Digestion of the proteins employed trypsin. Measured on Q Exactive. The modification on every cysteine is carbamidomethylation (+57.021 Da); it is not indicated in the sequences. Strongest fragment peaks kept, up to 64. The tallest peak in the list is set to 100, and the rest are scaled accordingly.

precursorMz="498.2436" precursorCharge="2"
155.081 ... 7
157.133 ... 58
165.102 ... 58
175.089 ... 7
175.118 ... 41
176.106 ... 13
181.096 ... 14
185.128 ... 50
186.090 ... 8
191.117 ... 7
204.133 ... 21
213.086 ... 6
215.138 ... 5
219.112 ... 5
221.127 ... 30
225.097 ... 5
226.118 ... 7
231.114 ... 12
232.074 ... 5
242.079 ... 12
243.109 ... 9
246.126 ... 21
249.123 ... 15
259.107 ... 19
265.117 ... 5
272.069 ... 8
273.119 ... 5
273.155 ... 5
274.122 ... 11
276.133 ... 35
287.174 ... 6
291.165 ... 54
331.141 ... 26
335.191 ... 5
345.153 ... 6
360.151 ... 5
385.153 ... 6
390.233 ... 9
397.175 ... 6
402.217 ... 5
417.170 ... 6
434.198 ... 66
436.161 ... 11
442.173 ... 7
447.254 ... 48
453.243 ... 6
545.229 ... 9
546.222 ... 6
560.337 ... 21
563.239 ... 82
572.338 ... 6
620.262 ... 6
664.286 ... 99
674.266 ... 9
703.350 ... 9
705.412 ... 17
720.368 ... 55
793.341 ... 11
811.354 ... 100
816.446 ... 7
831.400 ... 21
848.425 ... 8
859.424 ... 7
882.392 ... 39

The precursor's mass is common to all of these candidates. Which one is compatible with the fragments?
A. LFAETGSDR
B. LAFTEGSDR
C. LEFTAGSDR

Result: B, LAFTEGSDR.

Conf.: 0.99
Fragment assignments:
* 811.354 = y7
* 664.286 = y6
* 563.239 = y5
* 434.198 = y4
* 157.133 = a2
* 185.128 = b2
* 175.118 = y1
* 882.392 = y8
* 221.127 = internal-FT-CO
* 249.123 = internal-FT
* 231.114 = internal-FT-H2O
* 793.341 = y7-H2O
* 545.229 = y5-H2O
* 191.117 = internal-AF-CO
* 417.170 = y4-NH3
* 397.175 = y7-H2O++
* 219.112 = internal-AF
* 360.151 = y3-NH3
* 273.119 = y2-NH3